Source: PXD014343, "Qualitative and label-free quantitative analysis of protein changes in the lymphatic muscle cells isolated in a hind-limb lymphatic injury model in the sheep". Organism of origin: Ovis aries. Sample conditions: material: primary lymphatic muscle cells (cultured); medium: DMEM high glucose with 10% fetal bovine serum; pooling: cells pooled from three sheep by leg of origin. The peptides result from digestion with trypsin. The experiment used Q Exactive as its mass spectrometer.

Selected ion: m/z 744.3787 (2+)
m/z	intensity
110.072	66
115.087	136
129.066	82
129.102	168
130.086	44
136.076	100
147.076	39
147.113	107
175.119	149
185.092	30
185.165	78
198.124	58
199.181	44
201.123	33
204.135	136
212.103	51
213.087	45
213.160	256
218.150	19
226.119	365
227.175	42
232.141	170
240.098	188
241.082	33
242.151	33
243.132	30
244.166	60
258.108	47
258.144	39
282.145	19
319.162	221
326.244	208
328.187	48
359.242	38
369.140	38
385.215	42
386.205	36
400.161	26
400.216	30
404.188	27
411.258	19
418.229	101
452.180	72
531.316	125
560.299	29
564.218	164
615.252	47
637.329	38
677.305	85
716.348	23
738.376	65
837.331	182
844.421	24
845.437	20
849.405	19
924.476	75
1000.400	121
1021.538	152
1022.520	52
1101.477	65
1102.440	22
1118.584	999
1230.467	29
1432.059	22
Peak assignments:
  147.113 y(1)
  637.329 y(5)
  738.376 y(6)
  924.476 y(8)
  1021.538 y(9)
  1118.584 y(10)
  129.102 y(1)-H2O
  130.086 y(1)-NH3
  258.144 y(2)-NH3
  386.205 y(3)-NH3
  282.145 PPS internal
  136.076 imm. Y
Proposed sequence: GSPQPPSVTYAQQK (prob. 90%)
Molecular formula: C65H102N18O22 | Intensity explained: 31% | Bonds covered: 6 of 13 | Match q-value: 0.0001 | Observed mass: 1486.743 Da